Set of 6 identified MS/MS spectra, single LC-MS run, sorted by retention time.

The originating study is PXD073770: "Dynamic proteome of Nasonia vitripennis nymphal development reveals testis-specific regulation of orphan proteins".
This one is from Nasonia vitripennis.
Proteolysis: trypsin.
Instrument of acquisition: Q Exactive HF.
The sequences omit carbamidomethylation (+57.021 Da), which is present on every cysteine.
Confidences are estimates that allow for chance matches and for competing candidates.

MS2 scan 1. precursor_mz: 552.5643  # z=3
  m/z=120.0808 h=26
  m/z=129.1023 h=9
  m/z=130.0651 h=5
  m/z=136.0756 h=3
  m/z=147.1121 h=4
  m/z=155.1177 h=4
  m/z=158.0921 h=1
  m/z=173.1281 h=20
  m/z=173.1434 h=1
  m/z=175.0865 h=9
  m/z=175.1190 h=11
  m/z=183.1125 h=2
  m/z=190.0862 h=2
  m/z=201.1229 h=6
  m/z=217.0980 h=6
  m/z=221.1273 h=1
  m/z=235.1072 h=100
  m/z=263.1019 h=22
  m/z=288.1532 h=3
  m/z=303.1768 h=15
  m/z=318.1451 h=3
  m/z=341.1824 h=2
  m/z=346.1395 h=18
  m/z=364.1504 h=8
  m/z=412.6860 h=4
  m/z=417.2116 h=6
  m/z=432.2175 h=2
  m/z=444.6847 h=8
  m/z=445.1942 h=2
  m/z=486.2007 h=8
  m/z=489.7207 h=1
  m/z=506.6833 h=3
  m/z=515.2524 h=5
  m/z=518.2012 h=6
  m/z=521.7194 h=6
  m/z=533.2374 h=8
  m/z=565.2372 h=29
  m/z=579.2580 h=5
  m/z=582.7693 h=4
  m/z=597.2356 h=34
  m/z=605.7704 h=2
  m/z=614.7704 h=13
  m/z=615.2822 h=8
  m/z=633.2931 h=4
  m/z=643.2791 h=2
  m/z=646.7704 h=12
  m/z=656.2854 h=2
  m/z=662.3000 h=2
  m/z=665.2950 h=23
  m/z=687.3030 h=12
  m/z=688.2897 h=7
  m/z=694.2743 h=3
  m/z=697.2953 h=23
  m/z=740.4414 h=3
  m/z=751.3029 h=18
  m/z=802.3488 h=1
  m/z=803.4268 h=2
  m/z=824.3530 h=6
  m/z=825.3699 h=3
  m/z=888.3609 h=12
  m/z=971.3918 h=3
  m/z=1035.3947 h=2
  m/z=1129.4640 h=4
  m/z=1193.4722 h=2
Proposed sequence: DFTVSAM(ox)HGDM(ox)EQR (0.99)
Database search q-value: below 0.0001
Stretches of unproven order: D1-F2, S5-A6
Fragment annotation: y1 at 175.12, y2 at 303.18, y3 at 432.22, y4 at 579.26, y5 at 694.27, y6 at 751.30, y7 at 888.36, y7²⁺ at 444.68, y8 at 1035.39, y8²⁺ at 518.20, y10 at 1193.47, y10²⁺ at 597.24, y11²⁺ at 646.77, y12²⁺ at 697.30, b2 at 263.10, b3 at 364.15, y1-NH3 at 158.09, y4-CH4SO at 515.25, y6-CH4SO at 687.30, y7-CH4SO²⁺ at 412.69, y8-CH4SO at 971.39, y8-CH4SO²⁺ at 486.20, y10-CH4SO at 1129.46, y10-CH4SO²⁺ at 565.24, y11-CH4SO²⁺ at 614.77, y12-CH4SO²⁺ at 665.30, y12-H2O²⁺ at 688.29, b3-H2O at 346.14, a2 at 235.11, int. TV-CO at 173.13, int. TV-H2O at 183.11, int. TV at 201.12, int. TVS at 288.15, immonium F at 120.08

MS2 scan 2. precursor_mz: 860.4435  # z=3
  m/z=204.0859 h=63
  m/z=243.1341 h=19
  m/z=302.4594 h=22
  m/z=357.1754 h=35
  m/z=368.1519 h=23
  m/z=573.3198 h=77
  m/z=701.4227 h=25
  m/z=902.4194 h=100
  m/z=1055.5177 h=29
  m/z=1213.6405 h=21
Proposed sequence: IENLQQQQQQQQQQQKPELSK (0.90)
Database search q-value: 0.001
Stretches of unproven order: I1-E2, P17-K21
Fragment annotation: y5 at 573.32, y6 at 701.42, y10 at 1213.64, y17²⁺ at 1055.52, b2 at 243.13, b3 at 357.18

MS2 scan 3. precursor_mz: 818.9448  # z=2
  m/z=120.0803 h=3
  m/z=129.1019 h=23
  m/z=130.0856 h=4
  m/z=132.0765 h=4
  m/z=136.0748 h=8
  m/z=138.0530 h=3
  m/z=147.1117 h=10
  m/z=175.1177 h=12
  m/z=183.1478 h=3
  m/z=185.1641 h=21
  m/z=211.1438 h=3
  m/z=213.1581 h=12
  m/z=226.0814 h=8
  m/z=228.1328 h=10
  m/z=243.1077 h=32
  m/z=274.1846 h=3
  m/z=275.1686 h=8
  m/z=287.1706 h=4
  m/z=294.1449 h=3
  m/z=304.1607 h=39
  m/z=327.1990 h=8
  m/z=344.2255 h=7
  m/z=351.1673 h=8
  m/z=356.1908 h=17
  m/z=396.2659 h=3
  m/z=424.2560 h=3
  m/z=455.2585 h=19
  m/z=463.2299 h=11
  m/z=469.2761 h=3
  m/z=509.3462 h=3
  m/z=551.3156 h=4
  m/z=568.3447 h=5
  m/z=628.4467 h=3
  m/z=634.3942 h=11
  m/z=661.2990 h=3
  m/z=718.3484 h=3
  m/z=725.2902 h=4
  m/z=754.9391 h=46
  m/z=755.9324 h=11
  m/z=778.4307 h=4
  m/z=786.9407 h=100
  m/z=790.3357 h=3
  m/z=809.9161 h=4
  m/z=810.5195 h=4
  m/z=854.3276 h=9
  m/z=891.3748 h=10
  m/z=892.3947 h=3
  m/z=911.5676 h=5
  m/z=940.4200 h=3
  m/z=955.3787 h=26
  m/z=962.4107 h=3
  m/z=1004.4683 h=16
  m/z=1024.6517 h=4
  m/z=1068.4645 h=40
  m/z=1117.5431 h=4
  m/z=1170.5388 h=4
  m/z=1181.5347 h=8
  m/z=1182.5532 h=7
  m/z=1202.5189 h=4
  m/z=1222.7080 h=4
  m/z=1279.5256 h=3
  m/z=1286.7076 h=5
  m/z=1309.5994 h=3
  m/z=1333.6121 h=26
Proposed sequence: RIVSQLLTLM(ox)DGM(ox)K (0.90)
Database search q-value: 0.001
Protein: vesicle-fusing ATPase (A0A7M7G6V3)
Stretches of unproven order: R1-L7, M10-D11
Fragment annotation: y1 at 147.11, y2 at 294.14, y3 at 351.17, b7 at 810.52, b8 at 911.57, b9 at 1024.65, b11 at 1286.71, y1-H2O at 129.10, y1-NH3 at 130.09, y3-CH4SO at 287.17, b11-CH4SO at 1222.71, prec-CH4SO²⁺ at 786.94

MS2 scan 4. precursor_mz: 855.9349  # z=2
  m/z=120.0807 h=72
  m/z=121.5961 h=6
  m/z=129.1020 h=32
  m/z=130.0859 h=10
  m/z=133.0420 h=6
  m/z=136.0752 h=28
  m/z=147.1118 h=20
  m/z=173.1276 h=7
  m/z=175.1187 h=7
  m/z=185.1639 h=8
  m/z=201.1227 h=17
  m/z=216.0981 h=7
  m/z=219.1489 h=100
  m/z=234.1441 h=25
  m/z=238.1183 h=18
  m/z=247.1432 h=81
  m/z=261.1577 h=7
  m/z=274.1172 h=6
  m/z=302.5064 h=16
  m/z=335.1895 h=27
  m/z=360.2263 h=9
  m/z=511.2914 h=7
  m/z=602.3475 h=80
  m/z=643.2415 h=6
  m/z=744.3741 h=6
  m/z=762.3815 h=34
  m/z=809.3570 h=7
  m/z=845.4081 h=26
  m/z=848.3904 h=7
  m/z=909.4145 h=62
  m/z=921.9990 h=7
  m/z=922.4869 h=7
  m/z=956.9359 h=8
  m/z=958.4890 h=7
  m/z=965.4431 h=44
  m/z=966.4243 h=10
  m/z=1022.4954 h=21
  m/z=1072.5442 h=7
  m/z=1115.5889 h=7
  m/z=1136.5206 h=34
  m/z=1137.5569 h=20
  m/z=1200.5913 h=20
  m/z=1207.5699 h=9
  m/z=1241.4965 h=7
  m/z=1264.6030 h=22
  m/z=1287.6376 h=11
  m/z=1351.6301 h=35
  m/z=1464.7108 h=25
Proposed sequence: FVLSGANIM(ox)CPGLTSK (0.99)
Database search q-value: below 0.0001
Protein: PUA domain-containing protein (100117852, A0A7M7G8K6)
Stretches of unproven order: F1-V2, A6-N7, P11-L13
Fragment annotation: y1 at 147.11, y2 at 234.14, y3 at 335.19, y6 at 602.35, y7 at 762.38, y8 at 909.41, y9 at 1022.50, y11 at 1207.57, y12 at 1264.60, y13 at 1351.63, y14 at 1464.71, b2 at 247.14, b3 at 360.23, y1-H2O at 129.10, y1-NH3 at 130.09, y7-H2O at 744.37, y10-CH4SO at 1072.54, y12-CH4SO at 1200.59, y13-CH4SO at 1287.64, a2 at 219.15, int. LS-CO at 173.13, int. LS at 201.12, int. SGA at 216.10, immonium F at 120.08, immonium C(cam) at 133.04

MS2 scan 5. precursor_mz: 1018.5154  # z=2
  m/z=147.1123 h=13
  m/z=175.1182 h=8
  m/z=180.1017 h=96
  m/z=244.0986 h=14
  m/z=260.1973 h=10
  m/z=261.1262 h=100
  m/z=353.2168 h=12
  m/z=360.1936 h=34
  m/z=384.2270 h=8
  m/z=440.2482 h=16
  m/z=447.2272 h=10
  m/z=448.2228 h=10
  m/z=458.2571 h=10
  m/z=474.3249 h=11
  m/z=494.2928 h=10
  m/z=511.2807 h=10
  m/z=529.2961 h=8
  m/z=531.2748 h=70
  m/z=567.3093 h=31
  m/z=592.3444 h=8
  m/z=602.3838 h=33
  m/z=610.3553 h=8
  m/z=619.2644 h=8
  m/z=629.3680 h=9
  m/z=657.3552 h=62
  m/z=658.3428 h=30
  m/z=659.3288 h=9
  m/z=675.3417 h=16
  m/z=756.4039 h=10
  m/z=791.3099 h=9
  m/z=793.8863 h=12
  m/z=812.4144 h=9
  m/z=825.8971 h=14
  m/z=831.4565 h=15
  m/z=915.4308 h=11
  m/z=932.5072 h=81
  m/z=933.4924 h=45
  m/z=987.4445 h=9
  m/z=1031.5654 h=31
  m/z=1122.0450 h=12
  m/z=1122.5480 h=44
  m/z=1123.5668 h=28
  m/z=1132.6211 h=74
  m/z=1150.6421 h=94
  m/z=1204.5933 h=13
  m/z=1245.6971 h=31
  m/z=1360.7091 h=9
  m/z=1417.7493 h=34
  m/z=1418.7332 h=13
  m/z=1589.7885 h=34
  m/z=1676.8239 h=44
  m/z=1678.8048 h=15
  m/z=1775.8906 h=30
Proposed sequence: LM(ox)VSGDGDITVTNDGATILK (0.99)
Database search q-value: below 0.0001
Protein: T-complex protein 1 subunit epsilon (100115898, A0A7M7G6V9)
Stretches of unproven order: L1-M2, G5-D6, N13-D14, G15-A16, T17-I18
Fragment annotation: y1 at 147.11, y2 at 260.20, y4 at 474.32, y6 at 602.38, y8 at 831.46, y9 at 932.51, y10 at 1031.57, y11 at 1132.62, y12 at 1245.70, y13 at 1360.71, y14 at 1417.75, y16 at 1589.79, y17 at 1676.82, y18 at 1775.89, b2 at 261.13, b3 at 360.19, b4 at 447.23, b6 at 619.26, b8 at 791.31, b5-CH4SO at 440.25, b10-H2O at 987.44

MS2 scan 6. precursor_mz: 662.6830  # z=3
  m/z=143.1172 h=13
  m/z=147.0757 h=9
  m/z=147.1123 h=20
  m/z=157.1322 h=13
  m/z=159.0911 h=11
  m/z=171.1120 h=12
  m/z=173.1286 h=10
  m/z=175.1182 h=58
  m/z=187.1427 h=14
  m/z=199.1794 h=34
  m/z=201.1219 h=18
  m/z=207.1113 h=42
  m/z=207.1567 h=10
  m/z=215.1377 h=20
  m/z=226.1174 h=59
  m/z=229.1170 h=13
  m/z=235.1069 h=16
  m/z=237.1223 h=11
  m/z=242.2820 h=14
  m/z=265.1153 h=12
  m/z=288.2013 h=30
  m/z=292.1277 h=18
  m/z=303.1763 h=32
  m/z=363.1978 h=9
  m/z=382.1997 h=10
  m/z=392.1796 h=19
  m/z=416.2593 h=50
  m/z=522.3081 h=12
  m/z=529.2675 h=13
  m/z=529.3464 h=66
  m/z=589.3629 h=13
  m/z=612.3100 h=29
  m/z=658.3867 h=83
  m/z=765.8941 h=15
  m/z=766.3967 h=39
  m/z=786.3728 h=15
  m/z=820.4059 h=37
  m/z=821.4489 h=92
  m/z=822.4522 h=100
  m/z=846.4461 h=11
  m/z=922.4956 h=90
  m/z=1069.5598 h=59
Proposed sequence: SSPQFGVTLFTYELLQR (0.99)
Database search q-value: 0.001
Stretches of unproven order: S1-L9
Fragment annotation: y1 at 175.12, y2 at 303.18, y3 at 416.26, y4 at 529.35, y5 at 658.39, y6 at 821.45, y7 at 922.50, y8 at 1069.56, b8-H2O at 786.37, a2 at 147.08, int. VT-CO at 173.13, int. TL-CO at 187.14, int. VT at 201.12, int. TL at 215.14, int. PQ at 226.12, int. TY-CO at 237.12, int. TY at 265.12